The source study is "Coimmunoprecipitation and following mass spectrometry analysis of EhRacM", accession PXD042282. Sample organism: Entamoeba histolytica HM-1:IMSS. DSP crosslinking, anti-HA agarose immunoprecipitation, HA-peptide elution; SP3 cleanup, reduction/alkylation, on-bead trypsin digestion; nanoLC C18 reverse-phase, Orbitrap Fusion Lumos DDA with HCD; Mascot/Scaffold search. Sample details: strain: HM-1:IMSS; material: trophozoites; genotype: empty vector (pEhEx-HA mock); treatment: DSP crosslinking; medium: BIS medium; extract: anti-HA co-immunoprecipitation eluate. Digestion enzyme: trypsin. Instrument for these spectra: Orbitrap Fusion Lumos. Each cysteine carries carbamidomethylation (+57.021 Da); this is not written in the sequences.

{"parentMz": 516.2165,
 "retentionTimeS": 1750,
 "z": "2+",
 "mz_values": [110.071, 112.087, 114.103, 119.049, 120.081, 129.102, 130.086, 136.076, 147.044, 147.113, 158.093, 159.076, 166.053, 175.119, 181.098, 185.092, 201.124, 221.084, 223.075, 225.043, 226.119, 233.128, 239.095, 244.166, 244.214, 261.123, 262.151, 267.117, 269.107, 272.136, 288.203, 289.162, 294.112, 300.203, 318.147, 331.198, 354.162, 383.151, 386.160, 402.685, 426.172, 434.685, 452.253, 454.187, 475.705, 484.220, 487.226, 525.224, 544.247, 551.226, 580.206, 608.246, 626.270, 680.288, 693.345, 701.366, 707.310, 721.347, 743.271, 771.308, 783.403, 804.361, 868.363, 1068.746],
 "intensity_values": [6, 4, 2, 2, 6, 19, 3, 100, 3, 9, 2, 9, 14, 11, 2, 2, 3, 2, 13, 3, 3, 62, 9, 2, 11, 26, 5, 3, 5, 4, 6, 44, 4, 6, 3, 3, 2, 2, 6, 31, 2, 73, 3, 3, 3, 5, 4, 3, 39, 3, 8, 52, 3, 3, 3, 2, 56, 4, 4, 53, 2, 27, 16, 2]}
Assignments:
175.119 y1
289.162 y2
551.226 y4
608.246 y5
771.308 y6
386.160 y6 2+
868.363 y7
434.685 y7 2+
261.123 b2
743.271 b6
158.093 y1-NH3
272.136 y2-NH3
487.226 y4-CH4SO
544.247 y5-CH4SO
707.310 y6-CH4SO
354.162 y6-CH4SO 2+
804.361 y7-CH4SO
402.685 y7-CH4SO 2+
426.172 y7-NH3 2+
233.128 a2
484.220 prec-CH4SO 2+
318.147 internal PYG
580.206 internal PYGM[Oxidation]D
112.087 imm R-NH3
136.076 imm Y
Peptide matches:
- YPYGM[Oxidation]DNR (0.99)
Modified residues: oxidation on M5 | Chemical formula: C44H62N12O15S | Calculated monoisotopic mass: 1030.4178 Da | Precursor error: +0.6 ppm | Matched intensity: 77% | Backbone bonds with an ion: 6 of 7 | Neutral mass: 1030.418 Da